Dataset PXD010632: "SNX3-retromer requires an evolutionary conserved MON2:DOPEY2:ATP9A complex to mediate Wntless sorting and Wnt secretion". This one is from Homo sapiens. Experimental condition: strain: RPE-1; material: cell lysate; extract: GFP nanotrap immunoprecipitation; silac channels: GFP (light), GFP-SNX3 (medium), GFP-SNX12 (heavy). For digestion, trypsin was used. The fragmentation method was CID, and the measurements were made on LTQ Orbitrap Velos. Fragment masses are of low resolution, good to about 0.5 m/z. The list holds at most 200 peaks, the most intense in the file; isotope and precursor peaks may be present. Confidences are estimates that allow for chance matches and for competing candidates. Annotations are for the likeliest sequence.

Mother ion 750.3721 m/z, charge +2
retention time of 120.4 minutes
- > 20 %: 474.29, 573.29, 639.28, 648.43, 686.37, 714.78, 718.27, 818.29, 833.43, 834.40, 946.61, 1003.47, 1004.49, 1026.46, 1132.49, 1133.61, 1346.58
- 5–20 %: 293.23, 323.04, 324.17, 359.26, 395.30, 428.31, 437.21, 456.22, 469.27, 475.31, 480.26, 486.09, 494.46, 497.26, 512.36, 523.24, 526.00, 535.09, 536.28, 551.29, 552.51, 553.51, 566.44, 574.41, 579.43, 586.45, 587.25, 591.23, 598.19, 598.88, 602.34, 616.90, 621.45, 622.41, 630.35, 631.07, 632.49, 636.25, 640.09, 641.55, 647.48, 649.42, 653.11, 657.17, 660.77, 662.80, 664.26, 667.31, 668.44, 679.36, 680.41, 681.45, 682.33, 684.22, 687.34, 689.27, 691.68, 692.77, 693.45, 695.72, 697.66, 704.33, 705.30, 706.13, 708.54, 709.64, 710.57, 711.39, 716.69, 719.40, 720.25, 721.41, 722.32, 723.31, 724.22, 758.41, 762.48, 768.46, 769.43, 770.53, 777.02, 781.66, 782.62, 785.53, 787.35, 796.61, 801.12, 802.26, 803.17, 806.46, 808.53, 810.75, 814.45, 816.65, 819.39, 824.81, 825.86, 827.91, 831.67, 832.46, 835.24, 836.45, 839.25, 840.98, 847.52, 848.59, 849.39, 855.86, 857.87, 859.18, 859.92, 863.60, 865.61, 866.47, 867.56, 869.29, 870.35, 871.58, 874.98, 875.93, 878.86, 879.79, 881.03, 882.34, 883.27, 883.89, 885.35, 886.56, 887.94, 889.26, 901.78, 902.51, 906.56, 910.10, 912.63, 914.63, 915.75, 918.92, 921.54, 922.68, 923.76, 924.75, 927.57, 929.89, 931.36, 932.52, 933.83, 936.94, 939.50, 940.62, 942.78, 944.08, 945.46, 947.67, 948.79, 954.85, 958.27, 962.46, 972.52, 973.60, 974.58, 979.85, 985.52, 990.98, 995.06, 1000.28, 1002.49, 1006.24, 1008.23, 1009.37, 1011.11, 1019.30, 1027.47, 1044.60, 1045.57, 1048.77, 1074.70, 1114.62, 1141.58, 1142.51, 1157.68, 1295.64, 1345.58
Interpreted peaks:
ion	m/z
y3 +GFK[Label:13C(6)15N(2)]	359.26
y4 +D	474.29
y5 +V	573.29
y6 +L	686.37
y7 +M[Oxidation]	833.43
y8 +I	946.61
y9 +G	1003.47
y10 +E	1132.49
y11 +Y	1295.64
y11^2	648.43
b4	497.26
b6 +GI	667.31
b9 +M[Oxidation]LV	1026.46
b10 +D	1141.58
b12 +GF	1345.58
y4-18	456.22
y9-18	985.52
a4	469.27
y4+i	475.31
y5+i	574.41
y6+i	687.34
y7+i	834.40
y8+i	947.67
y9+i	1004.49
b9+i	1027.47
y10+i	1133.61
b10+i	1142.51
What it could be:
  GFYEGIM[Oxidation]LVDGFK[Label:13C(6)15N(2)] (0.99)
Mods: oxidation on M7 and a heavy SILAC label on K13
Bonds covered: 10 of 12
Source protein: Leucine--tRNA ligase, cytoplasmic (LARS1, Q9P2J5)
Organism: Homo sapiens
Measured neutral mass: 1498.730 Da
Residues the ladder does not order: G1-F2, G11-F12